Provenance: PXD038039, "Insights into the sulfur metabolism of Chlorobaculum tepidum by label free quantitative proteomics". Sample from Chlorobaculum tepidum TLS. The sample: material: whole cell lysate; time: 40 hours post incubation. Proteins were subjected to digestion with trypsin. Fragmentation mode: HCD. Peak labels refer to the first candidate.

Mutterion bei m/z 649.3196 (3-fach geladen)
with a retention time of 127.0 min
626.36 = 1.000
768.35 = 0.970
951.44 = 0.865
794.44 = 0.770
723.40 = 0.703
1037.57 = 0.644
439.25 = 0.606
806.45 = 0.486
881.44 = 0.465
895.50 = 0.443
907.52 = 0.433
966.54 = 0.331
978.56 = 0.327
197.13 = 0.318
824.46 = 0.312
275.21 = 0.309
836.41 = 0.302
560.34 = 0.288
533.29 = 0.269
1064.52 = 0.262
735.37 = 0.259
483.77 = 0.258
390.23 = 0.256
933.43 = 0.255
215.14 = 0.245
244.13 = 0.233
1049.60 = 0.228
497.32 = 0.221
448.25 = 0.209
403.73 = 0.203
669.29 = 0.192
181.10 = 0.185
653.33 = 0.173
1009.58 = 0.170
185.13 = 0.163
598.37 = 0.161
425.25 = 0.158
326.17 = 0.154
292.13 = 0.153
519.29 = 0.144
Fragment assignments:
| m/z | ion |
|---|---|
| 215.14 | a2 |
| 533.29 | y4 |
Candidates: {"EIELVDPVENM(+15.99)GAQMVR": "55%"}
Measured neutral mass: 1944.937 Da